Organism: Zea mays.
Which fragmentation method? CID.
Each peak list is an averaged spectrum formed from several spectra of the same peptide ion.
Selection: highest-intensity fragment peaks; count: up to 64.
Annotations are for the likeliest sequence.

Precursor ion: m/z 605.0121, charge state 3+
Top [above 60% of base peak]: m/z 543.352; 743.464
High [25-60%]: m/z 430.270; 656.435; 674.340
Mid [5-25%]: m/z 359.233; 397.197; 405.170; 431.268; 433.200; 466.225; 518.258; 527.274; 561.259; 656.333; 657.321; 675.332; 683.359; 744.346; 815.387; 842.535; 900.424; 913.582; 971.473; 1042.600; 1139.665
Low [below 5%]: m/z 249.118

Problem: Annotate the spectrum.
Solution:
359.23 → y3
430.27 → y4
543.35 → y5
656.44 → y6
743.46 → y7
842.54 → y8
913.58 → y9
1042.60 → y10
1139.67 → y11
433.20 → b4
561.26 → b5
674.34 → b6
900.42 → b8
971.47 → b9
656.33 → b6-H2O
657.32 → b6-NH3
397.20 → int. PEAV
405.17 → int. FEQ
518.26 → int. FEQL
431.27 → y4 iso1
675.33 → b6 iso1

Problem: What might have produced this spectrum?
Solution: GVFEQLPEAVSLLALAR
Match probability: 99%

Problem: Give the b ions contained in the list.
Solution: b4, b5, b6, b8 and b9.